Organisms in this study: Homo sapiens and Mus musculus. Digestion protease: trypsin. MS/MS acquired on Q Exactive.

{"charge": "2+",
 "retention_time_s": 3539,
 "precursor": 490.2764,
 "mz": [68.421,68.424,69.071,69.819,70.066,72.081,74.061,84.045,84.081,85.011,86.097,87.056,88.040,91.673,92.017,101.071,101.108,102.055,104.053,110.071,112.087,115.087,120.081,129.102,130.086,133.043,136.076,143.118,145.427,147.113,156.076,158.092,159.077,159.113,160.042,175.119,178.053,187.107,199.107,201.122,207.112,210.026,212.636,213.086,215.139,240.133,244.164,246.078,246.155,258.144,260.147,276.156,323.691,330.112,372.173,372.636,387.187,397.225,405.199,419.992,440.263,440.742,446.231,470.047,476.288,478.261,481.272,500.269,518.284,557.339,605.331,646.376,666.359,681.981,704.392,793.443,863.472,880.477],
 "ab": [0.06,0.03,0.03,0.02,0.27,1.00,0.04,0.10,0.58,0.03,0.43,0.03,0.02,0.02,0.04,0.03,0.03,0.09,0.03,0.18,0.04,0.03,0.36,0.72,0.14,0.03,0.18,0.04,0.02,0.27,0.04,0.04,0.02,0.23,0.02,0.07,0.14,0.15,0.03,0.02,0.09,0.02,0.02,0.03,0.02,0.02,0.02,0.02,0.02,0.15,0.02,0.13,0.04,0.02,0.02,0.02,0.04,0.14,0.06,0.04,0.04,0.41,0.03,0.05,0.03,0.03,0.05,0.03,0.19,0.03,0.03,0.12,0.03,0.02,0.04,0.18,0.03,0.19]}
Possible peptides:
#1 SVFKELEK | 55%
#2 SVFKLEEK | 30%
#3 VSFKELEK | 15%
Measured neutral mass: 978.538 Da
What each peak is under the best match: 72.081 (imm V) | 129.102 (y1-H2O) | 84.081 (imm K-NH3) | 86.097 (imm L/I) | 120.081 (imm F) | 147.113 (y1) | 159.113 (a2) | 518.284 (y4) | 793.443 (y6) | 187.107 (b2) | 258.144 (y2-H2O) | 130.086 (y1-NH3) | 397.225 (y6++) | 276.156 (y2) | 646.376 (y5) | 84.045 (imm E-H2O) | 102.055 (imm E) | 481.272 (parent-H2O++) | 323.691 (y5++) | 704.392 (b6) | 101.108 (imm K) | 500.269 (y4-H2O) | 372.173 (internal ELE)